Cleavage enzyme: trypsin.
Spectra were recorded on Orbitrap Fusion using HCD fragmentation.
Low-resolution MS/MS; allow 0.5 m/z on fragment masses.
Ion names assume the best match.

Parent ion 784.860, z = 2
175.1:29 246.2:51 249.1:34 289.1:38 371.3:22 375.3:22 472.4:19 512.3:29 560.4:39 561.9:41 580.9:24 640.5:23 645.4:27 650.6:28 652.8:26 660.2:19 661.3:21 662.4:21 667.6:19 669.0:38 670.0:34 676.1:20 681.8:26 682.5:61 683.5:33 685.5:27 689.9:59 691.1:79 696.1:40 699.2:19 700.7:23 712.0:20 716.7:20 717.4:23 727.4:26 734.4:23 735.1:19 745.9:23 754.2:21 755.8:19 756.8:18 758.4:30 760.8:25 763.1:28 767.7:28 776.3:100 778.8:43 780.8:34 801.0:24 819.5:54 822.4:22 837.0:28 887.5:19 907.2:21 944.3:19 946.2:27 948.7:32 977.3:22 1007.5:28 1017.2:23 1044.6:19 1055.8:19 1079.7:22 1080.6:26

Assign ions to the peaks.
175.1 -> y1, 246.2 -> y2, 375.3 -> y3, 512.3 -> y4, 682.5 -> y6, 819.5 -> y7, 948.7 -> y8, 1079.7 -> y9, 640.5 -> y11^2, 691.1 -> y12^2, 734.4 -> y13^2, 887.5 -> b8, 944.3 -> b9, 776.3 -> p-H2O^2, 683.5 -> y6 isotope

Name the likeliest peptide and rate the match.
{"TSTAEMEHGLHEAR": "99%"}

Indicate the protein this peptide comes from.
Ubiquitin carboxyl-terminal hydrolase 54 (USP54, Q70EL1), residues 1371 to 1384.

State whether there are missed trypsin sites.
No site was missed.

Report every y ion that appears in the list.
y1, y2, y3, y4, y6, y7, y8, y9, y11, y12 and y13.